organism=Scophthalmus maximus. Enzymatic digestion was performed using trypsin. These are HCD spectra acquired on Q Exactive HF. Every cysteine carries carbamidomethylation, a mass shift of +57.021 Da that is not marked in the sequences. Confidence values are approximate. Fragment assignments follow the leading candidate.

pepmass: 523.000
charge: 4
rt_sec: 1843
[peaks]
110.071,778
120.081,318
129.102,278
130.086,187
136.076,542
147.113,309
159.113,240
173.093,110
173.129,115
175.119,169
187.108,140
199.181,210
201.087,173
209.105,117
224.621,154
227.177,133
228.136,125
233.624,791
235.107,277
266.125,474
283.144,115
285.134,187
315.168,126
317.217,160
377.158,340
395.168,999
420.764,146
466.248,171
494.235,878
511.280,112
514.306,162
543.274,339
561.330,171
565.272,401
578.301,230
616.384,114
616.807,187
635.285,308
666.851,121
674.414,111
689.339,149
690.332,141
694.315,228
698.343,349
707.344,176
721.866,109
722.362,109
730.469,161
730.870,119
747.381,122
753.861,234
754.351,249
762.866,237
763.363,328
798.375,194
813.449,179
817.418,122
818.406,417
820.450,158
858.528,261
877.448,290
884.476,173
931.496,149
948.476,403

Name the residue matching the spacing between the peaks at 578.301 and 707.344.
The interval measures 129.043 and matches glutamate (E), residue mass 129.043.

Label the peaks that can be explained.
imm H = 110.071 | imm F = 120.081 | y1-H2O = 129.102 | y1-NH3 = 130.086 | imm Y = 136.076 | y1 = 147.113 | y3(2+) = 159.113 | int. AE-CO = 173.093 | int. AE = 201.087 | int. HA = 209.105 | b2 = 266.125 | b5(2+) = 283.144 | int. FH = 285.134 | y3 = 317.217 | b3-H2O = 377.158 | b3 = 395.168 | b4 = 494.235 | y10(2+) = 543.274 | b5 = 565.272 | y5 = 578.301 | y11(2+) = 616.807 | b11(2+) = 635.285 | y6-H2O = 689.339 | b6 = 694.315 | y12(2+) = 698.343 | y6 = 707.344 | y13-H2O(2+) = 753.861 | y13-NH3(2+) = 754.351 | y13(2+) = 762.866 | y13(2+) 13C = 763.363 | y14(2+) = 798.375 | y8-CH4SO = 813.449 | y8 = 877.448 | y9 = 948.476

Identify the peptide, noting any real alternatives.
- HQEVAEYFHAGLENM[Oxidation]GLK: 0.99